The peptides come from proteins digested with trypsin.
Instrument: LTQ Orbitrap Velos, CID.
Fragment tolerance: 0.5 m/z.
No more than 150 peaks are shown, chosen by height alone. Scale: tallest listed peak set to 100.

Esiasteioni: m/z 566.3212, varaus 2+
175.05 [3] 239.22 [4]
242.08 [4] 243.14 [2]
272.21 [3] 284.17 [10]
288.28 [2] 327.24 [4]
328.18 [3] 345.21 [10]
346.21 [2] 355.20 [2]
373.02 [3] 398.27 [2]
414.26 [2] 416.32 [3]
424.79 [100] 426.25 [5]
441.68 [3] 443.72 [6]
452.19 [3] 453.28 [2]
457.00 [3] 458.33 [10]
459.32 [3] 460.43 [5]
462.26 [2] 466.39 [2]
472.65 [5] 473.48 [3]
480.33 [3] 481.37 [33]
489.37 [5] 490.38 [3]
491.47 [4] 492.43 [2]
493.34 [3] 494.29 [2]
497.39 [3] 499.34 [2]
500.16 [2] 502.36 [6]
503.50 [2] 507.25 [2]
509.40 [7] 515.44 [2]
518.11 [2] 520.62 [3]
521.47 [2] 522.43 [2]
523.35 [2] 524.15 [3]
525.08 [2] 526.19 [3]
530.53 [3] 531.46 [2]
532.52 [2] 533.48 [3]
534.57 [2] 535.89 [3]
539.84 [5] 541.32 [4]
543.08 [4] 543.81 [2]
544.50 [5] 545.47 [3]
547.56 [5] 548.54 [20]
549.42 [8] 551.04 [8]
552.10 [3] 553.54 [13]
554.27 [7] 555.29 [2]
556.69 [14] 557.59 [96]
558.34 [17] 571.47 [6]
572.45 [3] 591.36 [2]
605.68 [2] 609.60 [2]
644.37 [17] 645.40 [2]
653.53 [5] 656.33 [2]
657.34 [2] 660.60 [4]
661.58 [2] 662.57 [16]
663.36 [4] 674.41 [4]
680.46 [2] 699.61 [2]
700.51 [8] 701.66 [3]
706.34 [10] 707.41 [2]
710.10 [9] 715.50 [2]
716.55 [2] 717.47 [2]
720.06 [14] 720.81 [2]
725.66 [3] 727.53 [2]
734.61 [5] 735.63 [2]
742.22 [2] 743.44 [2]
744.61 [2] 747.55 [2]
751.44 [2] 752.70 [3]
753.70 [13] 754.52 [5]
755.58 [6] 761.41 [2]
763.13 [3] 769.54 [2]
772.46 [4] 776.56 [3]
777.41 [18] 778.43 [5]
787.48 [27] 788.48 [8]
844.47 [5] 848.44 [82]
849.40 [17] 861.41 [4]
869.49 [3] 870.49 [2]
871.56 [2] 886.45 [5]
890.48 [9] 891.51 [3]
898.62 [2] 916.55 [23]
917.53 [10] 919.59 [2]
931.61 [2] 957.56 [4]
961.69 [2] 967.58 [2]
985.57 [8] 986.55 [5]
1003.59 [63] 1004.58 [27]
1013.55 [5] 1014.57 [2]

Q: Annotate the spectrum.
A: precursor-H2O²⁺ (557.59), y9 (1003.59), y9+i (1004.58), y7 or b7 (787.48), y8 (916.55), y4 (458.33), b3 or y3 (345.21), y8+i (917.53), y9-H2O (985.57), y6 (700.51), y5 (571.47), b8 (844.47), b9 (957.56), b6 (674.41), y4+i (459.32), y5+i (572.45), y6+i (701.66), y1 (175.05)

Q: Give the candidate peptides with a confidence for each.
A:
#1 KSESELLGLR, probability 0.99

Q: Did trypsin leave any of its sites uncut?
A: Number missed: 1, directly after K1.